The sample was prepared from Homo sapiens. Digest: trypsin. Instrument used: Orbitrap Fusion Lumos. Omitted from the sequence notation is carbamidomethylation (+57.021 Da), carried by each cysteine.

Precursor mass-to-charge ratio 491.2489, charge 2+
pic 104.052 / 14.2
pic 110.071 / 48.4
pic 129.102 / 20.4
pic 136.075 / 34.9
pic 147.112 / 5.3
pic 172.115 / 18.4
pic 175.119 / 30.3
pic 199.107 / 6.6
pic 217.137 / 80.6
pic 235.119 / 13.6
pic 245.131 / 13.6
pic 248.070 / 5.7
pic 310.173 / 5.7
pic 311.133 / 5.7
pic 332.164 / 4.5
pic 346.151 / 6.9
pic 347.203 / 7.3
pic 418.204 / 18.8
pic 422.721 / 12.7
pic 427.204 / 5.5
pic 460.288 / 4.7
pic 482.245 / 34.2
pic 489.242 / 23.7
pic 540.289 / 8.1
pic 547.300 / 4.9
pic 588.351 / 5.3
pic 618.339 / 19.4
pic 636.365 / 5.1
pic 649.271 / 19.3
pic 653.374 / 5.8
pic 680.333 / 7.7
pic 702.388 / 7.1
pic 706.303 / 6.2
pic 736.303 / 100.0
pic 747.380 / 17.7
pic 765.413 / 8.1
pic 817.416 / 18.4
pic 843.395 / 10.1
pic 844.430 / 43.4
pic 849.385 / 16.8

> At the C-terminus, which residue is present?
That is arginine (R).

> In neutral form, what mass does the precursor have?
980.483 Da. Working: subtract the proton mass 1.00728 from the m/z, then multiply by 2.

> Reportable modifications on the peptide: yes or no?
No reportable modification.

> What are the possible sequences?
- HPEAMAAVR	confident, 99%

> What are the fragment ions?
110.071: imm. H
844.430: y8
482.245: parent-H2O^2+
175.119: y1
618.339: y6
747.380: y7
104.052: imm. M
235.119: b2
422.721: y8^2+
346.151: b3-H2O
547.300: y5

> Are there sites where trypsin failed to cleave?
No missed sites.

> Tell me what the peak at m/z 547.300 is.
mz=547.300; ion=y5; description=the last 5 residues (MAAVR), charge 1+

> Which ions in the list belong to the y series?
y1, y5, y6, y7 and y8.

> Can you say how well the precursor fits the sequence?
Error in ppm: -3.0 (calculated m/z 491.2504).